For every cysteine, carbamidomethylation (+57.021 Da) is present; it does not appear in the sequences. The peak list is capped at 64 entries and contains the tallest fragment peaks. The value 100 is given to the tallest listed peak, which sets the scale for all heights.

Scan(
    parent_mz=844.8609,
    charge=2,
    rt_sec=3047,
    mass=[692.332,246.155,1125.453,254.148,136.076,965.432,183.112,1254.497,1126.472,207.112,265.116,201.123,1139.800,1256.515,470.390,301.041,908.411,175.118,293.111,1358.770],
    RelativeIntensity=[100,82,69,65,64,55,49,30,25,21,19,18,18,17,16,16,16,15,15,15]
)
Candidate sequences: {"LSAYECGSEPFSDAR": "confident"}
Theoretical neutral mass: 1687.7148 Da; Matched intensity: 82%; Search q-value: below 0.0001; Organism: Nitrospira moscoviensis; Order not shown by the fragments: L1-S2, A3-Y4, S8-E9, P10-D13
Ion assignments:
y6+ 692.332
y2+ 246.155
y10+ 1125.453
b3-H2O+ 254.148
Y immonium 136.076
y9+ 965.432
b2-H2O+ 183.112
y11+ 1254.497
int. YE-CO 265.116
b2+ 201.123
y8+ 908.411
y1+ 175.118
int. YE 293.111

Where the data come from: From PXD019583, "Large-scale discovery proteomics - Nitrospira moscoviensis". Organism of origin: Nitrospira moscoviensis. Proteins were proteolysed with trypsin. Mass spectrometer used: Q Exactive.